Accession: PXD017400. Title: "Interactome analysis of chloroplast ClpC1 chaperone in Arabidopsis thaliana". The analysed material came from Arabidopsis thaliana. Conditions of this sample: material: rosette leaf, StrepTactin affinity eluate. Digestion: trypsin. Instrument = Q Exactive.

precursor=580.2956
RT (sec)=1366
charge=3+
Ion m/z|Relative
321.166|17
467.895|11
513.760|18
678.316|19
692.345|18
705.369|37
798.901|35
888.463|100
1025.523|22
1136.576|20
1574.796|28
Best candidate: AAGMALAQHPVVNASC[+71.0371]K
Certainty: less likely, 35%
Not ruled out: something unlisted (more likely than not, 65%)
Observed mass: 1737.865 Da
Fragment matches:
- y6, 692.345
- y15^2, 798.901
- y8, 888.463
- y9, 1025.523